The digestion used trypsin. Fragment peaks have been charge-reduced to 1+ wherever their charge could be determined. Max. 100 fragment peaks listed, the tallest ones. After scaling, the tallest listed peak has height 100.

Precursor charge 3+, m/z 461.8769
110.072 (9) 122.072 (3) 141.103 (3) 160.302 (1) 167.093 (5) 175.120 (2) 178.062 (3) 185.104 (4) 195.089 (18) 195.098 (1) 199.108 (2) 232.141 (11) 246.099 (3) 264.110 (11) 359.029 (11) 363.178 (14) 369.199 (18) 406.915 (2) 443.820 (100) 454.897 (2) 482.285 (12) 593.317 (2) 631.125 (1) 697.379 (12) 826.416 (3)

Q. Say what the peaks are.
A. immonium H at 110.072 | a2 at 167.093 | y1 at 175.120 | y3++ at 185.104 | b2 at 195.089 | y2 at 232.141 | b3-H3PO4 at 264.110 | b4-H3PO4 at 363.178 | y3 at 369.199 | y4 at 482.285 | y5-NH3 at 593.317 | y6 at 697.379 | y7 at 826.416

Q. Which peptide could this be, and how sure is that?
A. GHS[Phospho]VPESQLHGR (firm)

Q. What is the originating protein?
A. Uncharacterized protein (A0A913XLF3), residues 232 to 243.

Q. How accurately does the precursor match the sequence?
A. The m/z should be 461.8770 in theory, so the error is -0.3 ppm.